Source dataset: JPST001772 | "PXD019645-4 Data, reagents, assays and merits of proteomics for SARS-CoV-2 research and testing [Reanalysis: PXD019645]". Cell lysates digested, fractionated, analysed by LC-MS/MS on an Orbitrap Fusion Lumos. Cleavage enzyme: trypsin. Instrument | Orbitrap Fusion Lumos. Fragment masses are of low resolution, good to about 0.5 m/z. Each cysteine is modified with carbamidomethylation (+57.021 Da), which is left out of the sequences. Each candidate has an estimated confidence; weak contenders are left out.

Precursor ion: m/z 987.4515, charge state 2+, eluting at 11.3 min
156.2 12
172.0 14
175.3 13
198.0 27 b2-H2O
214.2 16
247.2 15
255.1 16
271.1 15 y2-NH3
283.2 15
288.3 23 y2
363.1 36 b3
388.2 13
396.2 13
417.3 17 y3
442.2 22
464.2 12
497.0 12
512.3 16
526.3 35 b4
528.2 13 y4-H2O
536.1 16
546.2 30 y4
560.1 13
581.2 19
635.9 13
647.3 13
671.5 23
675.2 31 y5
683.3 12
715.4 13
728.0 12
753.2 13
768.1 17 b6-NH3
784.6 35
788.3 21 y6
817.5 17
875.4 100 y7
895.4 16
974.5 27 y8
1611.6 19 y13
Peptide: NTM(+15.99)YMQNTVSLEEELR [98%]
Modified residues: oxidation on M3 | Elemental formula: C81H132N22O31S2 | Theoretical neutral mass: 1972.8870 Da | Bonds covered: 9 of 15 | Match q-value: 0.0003